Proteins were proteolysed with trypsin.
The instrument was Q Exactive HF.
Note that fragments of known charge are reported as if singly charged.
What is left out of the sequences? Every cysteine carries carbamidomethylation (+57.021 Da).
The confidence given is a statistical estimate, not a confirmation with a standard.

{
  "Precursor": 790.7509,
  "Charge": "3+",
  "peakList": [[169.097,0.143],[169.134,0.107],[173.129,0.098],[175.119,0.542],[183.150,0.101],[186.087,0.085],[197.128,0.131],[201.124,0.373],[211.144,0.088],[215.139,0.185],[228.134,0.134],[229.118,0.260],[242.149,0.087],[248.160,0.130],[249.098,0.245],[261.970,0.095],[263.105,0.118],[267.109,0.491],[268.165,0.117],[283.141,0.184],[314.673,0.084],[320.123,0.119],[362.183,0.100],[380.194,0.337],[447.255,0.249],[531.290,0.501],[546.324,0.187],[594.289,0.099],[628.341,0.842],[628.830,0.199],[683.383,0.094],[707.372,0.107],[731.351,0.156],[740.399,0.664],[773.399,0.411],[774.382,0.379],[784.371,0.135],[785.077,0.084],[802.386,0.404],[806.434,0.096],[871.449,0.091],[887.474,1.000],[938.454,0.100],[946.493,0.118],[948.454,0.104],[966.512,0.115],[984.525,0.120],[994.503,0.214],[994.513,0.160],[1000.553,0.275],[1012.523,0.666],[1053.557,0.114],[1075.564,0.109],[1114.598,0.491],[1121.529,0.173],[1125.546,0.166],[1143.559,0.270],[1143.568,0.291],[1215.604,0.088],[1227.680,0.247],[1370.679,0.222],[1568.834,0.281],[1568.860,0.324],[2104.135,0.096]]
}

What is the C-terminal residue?
It is lysine (K).

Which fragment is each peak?
y2: 248.160
y4: 447.255
y5: 546.324
y6: 683.383
y7: 740.399
y8: 887.474
y9: 1000.553
y10: 1114.598
y11: 1227.680
y14: 1568.860
y17²⁺: 946.493
y19: 2104.135
b2: 267.109
b3: 380.194
b5: 594.289
b6: 731.351
b7: 802.386
b9: 1012.523
b10: 1143.559
b11²⁺: 628.830
b12: 1370.679
b2-H2O: 249.098
b3-H2O: 362.183
b7-H2O: 784.371
b9-H2O: 994.513
b10-H2O: 1125.546
a9: 984.525
precursor-NH3³⁺: 785.077
int AP: 169.097
int PL-CO: 183.150
int PL: 211.144
int LN: 228.134

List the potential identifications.
EHLVDHAPLMLNLFGHVAQTK [99%]

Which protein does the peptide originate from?
Protein-glutamine gamma-glutamyltransferase K (tgm1l2, A0AC58IMJ0), residues 721 to 741 (not unique: other genes encoding it, 1).

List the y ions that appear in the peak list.
y2, y4, y5, y6, y7, y8, y9, y10, y11, y14, y17 and y19.